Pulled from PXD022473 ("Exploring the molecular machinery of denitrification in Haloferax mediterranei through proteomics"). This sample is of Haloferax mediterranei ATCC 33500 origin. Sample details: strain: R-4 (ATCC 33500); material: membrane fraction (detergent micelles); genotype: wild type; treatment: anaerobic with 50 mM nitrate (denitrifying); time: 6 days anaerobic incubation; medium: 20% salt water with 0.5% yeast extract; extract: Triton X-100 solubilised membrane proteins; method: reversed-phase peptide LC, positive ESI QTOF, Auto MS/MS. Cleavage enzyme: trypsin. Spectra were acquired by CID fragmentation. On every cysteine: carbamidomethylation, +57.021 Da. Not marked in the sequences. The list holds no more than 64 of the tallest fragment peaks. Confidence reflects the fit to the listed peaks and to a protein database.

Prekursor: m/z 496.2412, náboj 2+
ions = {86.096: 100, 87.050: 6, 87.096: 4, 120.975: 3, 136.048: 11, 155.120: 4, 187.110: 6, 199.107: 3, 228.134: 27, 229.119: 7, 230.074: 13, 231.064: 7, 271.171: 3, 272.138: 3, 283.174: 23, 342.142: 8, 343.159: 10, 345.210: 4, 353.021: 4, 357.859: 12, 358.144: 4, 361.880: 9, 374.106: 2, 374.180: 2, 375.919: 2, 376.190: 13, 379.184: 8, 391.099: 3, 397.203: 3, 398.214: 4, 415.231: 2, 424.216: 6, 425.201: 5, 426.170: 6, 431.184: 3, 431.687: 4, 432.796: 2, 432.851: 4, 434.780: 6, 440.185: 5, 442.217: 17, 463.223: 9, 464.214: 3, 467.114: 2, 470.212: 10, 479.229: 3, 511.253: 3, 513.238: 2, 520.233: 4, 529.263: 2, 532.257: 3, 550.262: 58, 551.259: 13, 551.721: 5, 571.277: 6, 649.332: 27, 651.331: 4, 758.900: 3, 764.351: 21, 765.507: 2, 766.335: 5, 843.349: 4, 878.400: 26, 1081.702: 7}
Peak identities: y3 376.190 | y4 463.223 | y5 550.262 | y6 649.332 | y7 764.351 | y8 878.400 | b2 228.134 | b3 343.159 | b5 529.263 | y2-NH3 272.138 | y5-H2O 532.257 | y8-NH3^2+ 431.184 | b4-H2O 424.216 | b4-NH3 425.201 | b5-H2O 511.253 | imm L/I 86.096
First choice: INDVSSSNR (99%)
Modified residues: none; Precursor error: -5.2 ppm; Explained intensity: 54%; Bonds covered: 6 of 8; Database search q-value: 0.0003; Neutral mass: 990.468 Da